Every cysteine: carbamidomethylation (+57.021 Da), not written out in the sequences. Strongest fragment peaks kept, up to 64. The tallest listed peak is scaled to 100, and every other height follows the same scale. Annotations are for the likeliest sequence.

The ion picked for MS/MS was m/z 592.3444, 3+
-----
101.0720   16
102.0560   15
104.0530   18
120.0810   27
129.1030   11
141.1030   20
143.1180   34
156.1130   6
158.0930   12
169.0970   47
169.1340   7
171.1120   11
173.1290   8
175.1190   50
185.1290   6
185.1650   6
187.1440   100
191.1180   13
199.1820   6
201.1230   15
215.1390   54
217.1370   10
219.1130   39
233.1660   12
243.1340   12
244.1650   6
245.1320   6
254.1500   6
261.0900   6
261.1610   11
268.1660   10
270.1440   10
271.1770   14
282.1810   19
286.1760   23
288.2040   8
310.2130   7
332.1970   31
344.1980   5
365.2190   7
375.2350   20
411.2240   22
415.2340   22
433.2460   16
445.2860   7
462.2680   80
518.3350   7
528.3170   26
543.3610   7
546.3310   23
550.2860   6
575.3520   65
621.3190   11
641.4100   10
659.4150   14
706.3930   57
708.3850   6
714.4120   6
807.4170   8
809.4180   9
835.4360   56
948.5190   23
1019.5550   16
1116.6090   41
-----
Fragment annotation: y1 +R 175.1190; y2 +L 288.2040; y3 +S 375.2350; y4 +S 462.2680; y5 +L 575.3520; y6 +M 706.3930; y7 +E 835.4360; y8 +I 948.5190; y9 +A 1019.5550; y10 +P 1116.6090; b2 +TL 215.1390; b3 +A 286.1760; b4 +F 433.2460; b5 +L 546.3310; b6 +I 659.4150; y1-NH3 158.0930; y2-NH3 271.1770; b3-H2O 268.1660; b4-H2O 415.2340; b5-H2O 528.3170; b6-H2O 641.4100; a2 187.1440; a5 518.3350; int PA-CO 141.1030; int PA 169.0970; int LS-CO 173.1290; int LA 185.1290; int AF-CO 191.1180; int LS 201.1230; int ML-CO 217.1370; int AF 219.1130; int FL-CO 233.1660; int IE 243.1340; int ML 245.1320; int EM 261.0900; int FL 261.1610; int IPA 282.1810; int LAF 332.1970; int PAIE 411.2240; imm(E) 102.0560; imm(M) 104.0530; imm(F) 120.0810
What it could be:
1) TLAFLIPAIEMLSSLR (confidence 0.99)
Molecular formula: C82H139N19O22S
Theoretical neutral mass: 1774.0063 Da
Matched intensity: 85%
Bonds covered: 14 of 15
Protein: ATP-dependent RNA helicase has-1 (has-1, Q7S2N9)
Protein positions: 158-173
Taxon: Neurospora crassa
Residues whose order the peaks leave open: T1-L2

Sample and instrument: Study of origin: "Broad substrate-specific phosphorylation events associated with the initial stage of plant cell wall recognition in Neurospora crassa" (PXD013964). organism=Neurospora crassa. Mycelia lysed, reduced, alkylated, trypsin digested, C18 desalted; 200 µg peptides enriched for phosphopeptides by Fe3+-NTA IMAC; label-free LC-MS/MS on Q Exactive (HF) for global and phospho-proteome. Sample details: strain: FGSC 2489; genotype: wild type; medium: Vogel's salts, pre-grown on 2% sucrose; treatment: D-galacturonic acid + L-rhamnose; dose: 1 mM each; time: 2 minute. The sample was digested using trypsin.